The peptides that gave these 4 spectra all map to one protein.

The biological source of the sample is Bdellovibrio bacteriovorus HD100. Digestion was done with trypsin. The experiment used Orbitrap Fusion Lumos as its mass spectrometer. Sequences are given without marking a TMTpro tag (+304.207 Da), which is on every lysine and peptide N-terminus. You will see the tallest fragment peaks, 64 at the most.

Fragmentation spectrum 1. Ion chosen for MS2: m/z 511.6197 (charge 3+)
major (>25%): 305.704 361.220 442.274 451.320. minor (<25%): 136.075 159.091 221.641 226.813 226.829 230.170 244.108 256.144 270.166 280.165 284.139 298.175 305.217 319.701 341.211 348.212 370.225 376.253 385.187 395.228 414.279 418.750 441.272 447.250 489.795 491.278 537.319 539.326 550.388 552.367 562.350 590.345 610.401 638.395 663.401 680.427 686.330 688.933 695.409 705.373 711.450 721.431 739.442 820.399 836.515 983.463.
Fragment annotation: y_1+ = 451.320, y_2+ = 550.388, b_1+ = 376.253, b_2+ = 491.278, b_3+ = 590.345, b_4+ = 705.373, b_5+ = 820.399, b_6+ = 983.463, a_3+ = 562.350, immonium Y = 136.075
Best match: ADVDDYVK
Estimated confidence: 0.99
Alternative assignments: n/a

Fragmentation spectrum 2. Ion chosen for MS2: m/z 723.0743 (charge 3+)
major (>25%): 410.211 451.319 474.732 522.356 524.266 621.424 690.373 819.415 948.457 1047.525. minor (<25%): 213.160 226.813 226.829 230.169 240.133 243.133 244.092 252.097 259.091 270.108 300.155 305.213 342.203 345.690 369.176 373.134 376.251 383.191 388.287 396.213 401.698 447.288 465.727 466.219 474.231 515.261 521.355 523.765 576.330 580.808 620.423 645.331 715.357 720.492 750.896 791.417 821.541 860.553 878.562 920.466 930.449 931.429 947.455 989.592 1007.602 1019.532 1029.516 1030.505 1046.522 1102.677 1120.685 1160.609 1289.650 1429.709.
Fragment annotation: y_1+ = 451.319, y_2+ = 522.356, y_3+ = 621.424, y_4+ = 720.492, y_5+ = 821.541, y_6+ = 878.562, y_7+ = 1007.602, y_8+ = 1120.685, b_1+ = 376.251, b_2+ = 447.288, b_3+ = 576.330, b_4+ = 690.373, b_5+ = 819.415, b_6+ = 948.457, b_7+ = 1047.525, b_8+ = 1160.609, b_9+ = 1289.650, y_6-H2O+ = 860.553, y_7-H2O+ = 989.592, y_8-H2O+ = 1102.677, b_6-H2O+ = 930.449, b_6-NH3+ = 931.429, b_7-H2O+ = 1029.516, b_7-NH3+ = 1030.505, b_11-H2O+ = 1429.709, a_5+ = 791.417, a_6+ = 920.466, a_7+ = 1019.532, VI internal = 213.160, IE internal = 243.133, EN internal = 244.092, EE internal = 259.091, IEG internal = 300.155, EVI internal = 342.203, ENE internal = 373.134, whole tag = 305.213
Best match: AAENEEVIEGTVVAK
Estimated confidence: 0.99
Alternative assignments: n/a

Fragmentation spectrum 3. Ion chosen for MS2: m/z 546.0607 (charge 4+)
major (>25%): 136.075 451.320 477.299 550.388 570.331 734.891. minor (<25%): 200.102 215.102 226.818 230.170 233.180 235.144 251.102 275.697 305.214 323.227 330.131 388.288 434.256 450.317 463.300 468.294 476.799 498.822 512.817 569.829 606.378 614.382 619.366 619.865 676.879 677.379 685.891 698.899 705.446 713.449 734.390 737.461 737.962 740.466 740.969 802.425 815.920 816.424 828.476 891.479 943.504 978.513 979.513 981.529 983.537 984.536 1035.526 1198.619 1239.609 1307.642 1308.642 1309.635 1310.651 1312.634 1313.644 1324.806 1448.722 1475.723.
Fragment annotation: y_1+ = 451.320, y_2+ = 550.388, y_2++ = 275.697, y_3+ = 713.449, y_4+ = 828.476, y_5+ = 943.504, b_1+ = 434.256, b_3++ = 477.299, b_4++ = 512.817, b_5++ = 570.331, b_6++ = 619.865, b_7++ = 677.379, b_8++ = 734.891, b_9++ = 816.424, b_3-H2O++ = 468.294, DV internal = 215.102, DVD internal = 330.131, immonium Y = 136.075, whole tag = 305.214
Best match: ESKADVDDYVK
Estimated confidence: 0.99
Alternative assignments: n/a

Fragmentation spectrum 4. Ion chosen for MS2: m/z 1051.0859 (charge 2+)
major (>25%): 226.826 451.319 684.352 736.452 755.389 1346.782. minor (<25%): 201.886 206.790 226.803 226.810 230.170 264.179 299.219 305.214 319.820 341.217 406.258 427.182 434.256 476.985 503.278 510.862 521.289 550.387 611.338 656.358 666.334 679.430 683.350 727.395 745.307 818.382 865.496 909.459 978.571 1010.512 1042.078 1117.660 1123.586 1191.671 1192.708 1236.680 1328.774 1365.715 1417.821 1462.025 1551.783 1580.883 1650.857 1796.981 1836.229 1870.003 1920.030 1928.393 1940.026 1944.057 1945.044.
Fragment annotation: y_1+ = 451.319, y_2+ = 550.387, y_3+ = 679.430, y_4+ = 736.452, y_5+ = 865.496, y_6+ = 978.571, y_8+ = 1192.708, y_10+ = 1346.782, y_11+ = 1417.821, y_12+ = 1580.883, b_1+ = 434.256, b_2+ = 521.289, b_3+ = 684.352, b_4+ = 755.389, b_6+ = 909.459, b_7+ = 1010.512, b_8+ = 1123.586, b_9+ = 1236.680, b_10+ = 1365.715, b_12+ = 1551.783, b_13+ = 1650.857, y_10-H2O+ = 1328.774, b_2-H2O+ = 503.278, b_3-H2O+ = 666.334, a_1+ = 406.258, a_3+ = 656.358, a_4+ = 727.395, parent-H2O++ = 1042.078, PGTIIE internal = 611.338, whole tag = 305.214
Best match: ESYAPGTIIEGEVK
Estimated confidence: 0.99
Alternative assignments: n/a

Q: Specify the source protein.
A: Small ribosomal subunit protein bS1 (rpsA, Q6MP05).

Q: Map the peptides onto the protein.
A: AAENEEVIEGTVVAK (135-149), ESYAPGTIIEGEVK (392-405), ESKADVDDYVK (559-569), ADVDDYVK (562-569).

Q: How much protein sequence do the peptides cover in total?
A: Of 595 residues, they cover 40 (7%).